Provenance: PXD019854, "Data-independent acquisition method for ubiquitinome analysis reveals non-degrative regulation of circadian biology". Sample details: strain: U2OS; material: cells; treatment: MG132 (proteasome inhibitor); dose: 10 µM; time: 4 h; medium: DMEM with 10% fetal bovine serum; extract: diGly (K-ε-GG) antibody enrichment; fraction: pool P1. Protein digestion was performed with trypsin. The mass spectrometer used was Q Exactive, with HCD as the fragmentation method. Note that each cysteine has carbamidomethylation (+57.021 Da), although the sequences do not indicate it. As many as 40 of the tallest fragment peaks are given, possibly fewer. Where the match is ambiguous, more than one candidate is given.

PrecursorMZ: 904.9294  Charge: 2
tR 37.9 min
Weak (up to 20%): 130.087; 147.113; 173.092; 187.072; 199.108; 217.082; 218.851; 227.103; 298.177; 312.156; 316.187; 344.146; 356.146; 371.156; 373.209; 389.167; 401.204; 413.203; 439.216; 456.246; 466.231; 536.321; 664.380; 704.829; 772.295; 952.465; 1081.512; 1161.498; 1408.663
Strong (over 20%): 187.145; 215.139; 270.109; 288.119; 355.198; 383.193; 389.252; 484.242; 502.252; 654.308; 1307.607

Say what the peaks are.
- 147.113: y1
- 389.252: y2
- 536.321: y3
- 664.380: y4
- 952.465: y6
- 1081.512: y7
- 1307.607: y9
- 654.308: y9^2
- 1408.663: y10
- 704.829: y10^2
- 187.072: b2
- 288.119: b3
- 401.204: b4
- 502.252: b5
- 130.087: y1-NH3
- 270.109: b3-H2O
- 383.193: b4-H2O
- 484.242: b5-H2O
- 373.209: a4
- 187.145: internal-TL-CO
- 199.108: internal-TP
- 215.139: internal-TL
- 217.082: internal-DT
- 227.103: internal-PE
- 298.177: internal-TLT-H2O
- 316.187: internal-TLT
- 356.146: internal-PEE
- 772.295: internal-PEECQQ

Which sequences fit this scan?
ADTLTPEECQQFK[GG]K - 99%